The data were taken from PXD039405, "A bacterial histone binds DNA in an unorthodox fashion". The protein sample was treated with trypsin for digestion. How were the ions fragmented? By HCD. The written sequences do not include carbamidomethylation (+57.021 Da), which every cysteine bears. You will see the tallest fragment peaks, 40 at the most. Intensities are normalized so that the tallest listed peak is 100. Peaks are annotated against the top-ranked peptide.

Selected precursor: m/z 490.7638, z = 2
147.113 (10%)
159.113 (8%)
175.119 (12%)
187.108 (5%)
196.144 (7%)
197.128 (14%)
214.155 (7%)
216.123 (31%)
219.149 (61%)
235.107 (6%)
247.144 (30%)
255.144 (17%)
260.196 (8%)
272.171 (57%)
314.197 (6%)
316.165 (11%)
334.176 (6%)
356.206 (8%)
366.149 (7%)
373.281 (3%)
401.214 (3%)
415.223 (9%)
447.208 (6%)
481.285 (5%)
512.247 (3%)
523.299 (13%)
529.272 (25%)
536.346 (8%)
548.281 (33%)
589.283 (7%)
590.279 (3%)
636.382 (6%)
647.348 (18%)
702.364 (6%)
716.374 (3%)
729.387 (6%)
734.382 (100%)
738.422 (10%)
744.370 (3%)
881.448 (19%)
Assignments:
  175.119 y1
  272.171 y2
  401.214 y3
  548.281 y4
  647.348 y5
  734.382 y6
  881.448 y7
  247.144 b2
  334.176 b3
  255.144 y2-17
  716.374 y6-18
  316.165 b3-18
  219.149 a2
  159.113 int SV-28
  187.108 int SV
  235.107 int FS
Peptide call: VFSVFEPR
Match probability: 99%
Modifications: none
Error: +0.3 ppm
Explained intensity: 65%
Backbone bonds with an ion: 7 of 7